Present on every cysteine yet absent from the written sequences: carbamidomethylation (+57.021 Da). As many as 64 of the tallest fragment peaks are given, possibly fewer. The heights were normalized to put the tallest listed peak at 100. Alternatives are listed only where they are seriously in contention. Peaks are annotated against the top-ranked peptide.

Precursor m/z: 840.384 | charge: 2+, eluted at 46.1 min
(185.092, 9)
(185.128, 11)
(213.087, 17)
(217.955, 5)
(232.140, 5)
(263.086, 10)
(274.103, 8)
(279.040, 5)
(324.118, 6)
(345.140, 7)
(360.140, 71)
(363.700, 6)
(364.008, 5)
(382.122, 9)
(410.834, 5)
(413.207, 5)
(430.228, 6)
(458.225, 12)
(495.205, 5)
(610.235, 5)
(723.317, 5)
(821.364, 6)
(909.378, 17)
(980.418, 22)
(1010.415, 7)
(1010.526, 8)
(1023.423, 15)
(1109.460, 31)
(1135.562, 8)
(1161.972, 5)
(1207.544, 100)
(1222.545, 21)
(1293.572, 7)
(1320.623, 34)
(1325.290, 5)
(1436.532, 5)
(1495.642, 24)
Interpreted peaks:
  1207.54 b12
  360.14 y3
  1320.62 b13
  1109.46 y10
  1495.64 y14
  980.42 y9
  1222.55 y11
  213.09 PD internal
  909.38 y8
  458.23 b5
  185.13 b2
  263.09 y2
  185.09 PD-CO internal
  274.10 SDA internal
  1293.57 y12
  430.23 a5
  610.24 y5
  723.32 y6
Proposed peptide: AISDAIEAGEIDIPDE with a sodium ion in place of a proton (+21.982 Da); the site is not settled - 90%
Protein match: 60S ribosomal protein L12-like protein (CTHT_0066380, G0SGH8); Protein's organism: Chaetomium thermophilum; Precursor neutral mass: 1678.753 Da

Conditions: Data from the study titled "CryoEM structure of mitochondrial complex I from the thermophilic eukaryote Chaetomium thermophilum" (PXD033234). The biological material was derived from Thermochaetoides thermophila. Sample details: material: purified mitochondrial complex I. Protease: trypsin. Data were collected with HCD fragmentation on Orbitrap Fusion Lumos.